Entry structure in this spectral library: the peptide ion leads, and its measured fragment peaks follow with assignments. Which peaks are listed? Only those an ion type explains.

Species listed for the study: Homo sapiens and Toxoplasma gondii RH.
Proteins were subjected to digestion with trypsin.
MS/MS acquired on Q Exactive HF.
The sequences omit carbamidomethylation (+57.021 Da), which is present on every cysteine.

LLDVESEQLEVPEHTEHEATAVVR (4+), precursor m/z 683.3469
199.181 | 6 (a2+)
227.176 | 5 (b2+)
342.205 | 4 (b3+)
492.582 | 3 (y13+++)
599.354 | 5 (y6-NH3+)
625.318 | 16 (y11++)
689.838 | 3 (y12++)
738.366 | 100 (y13++)
745.423 | 8 (y7+)
787.902 | 26 (y14++)
843.417 | 16 (y15-H2O++)
852.423 | 18 (y15++)
882.479 | 16 (y8+)
908.964 | 20 (y16++)
914.440 | 4 (b8+)
964.483 | 12 (y17-NH3++)
972.992 | 5 (y17++)
1011.529 | 16 (y9+)
1081.037 | 5 (y19++)
1112.567 | 26 (y10+)
1139.533 | 23 (b10-NH3+)
1475.720 | 44 (y13+)
Estimated confidence: 99%

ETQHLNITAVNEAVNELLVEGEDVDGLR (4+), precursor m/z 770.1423
345.224 | 17 (y3+)
460.246 | 7 (y4+)
559.320 | 8 (y5+)
611.318 | 5 (b11++)
674.346 | 22 (y6+)
675.833 | 8 (b12++)
723.350 | 17 (b6+)
803.392 | 13 (y7+)
818.418 | 7 (b7-H2O+)
836.421 | 22 (b7+)
860.412 | 100 (y8+)
882.441 | 22 (b16++)
971.445 | 16 (y9-H2O+)
977.471 | 10 (y18-NH3++)
989.468 | 100 (y9+)
1008.511 | 30 (b9+)
1088.528 | 69 (y10+)
1201.599 | 22 (y11+)
Estimated confidence: 99%